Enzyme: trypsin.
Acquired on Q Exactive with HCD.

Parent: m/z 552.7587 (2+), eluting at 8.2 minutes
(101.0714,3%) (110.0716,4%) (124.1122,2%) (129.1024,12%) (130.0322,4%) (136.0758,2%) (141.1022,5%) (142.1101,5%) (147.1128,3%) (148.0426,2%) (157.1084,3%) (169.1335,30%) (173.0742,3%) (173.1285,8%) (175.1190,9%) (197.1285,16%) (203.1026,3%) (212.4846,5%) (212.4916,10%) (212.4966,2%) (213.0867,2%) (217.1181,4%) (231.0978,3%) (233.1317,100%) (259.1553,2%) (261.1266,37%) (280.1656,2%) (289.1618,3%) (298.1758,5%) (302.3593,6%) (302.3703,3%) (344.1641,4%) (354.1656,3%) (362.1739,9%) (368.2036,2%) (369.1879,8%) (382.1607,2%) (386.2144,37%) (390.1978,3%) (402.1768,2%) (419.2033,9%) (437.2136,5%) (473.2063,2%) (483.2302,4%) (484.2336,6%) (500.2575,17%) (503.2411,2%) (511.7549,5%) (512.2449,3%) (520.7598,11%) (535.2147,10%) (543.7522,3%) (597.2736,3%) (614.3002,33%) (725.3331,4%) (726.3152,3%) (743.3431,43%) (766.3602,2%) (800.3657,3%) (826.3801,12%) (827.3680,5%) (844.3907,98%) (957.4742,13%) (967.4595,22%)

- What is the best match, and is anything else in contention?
  M[+15.9949]LTENNPNR 0.99

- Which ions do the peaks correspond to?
  175.1190 y1
289.1618 y2
386.2144 y3
500.2575 y4
614.3002 y5
743.3431 y6
844.3907 y7
957.4742 y8
261.1266 b2
362.1739 b3
157.1084 y1-18
368.2036 y3-18
369.1879 y3-17
483.2302 y4-17
597.2736 y5-17
725.3331 y6-18
726.3152 y6-17
826.3801 y7-18
827.3680 y7-17
197.1285 b2-64
298.1758 b3-64
344.1641 b3-18
473.2063 b4-18
233.1317 a2
520.7598 parent-64^2
543.7522 parent-18^2
203.1026 TE-28 internal
213.0867 TE-18 internal
231.0978 TE internal

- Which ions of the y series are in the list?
  y1, y2, y3, y4, y5, y6, y7 and y8.

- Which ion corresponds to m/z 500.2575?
  The peak at m/z 500.2575 comes from y4, that is, the last 4 residues (NPNR), charge 1+.

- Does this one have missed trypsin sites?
  None.

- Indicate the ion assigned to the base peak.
  It is a2 at m/z 233.1317: the first 2 residues (ML), charge 1+, minus CO.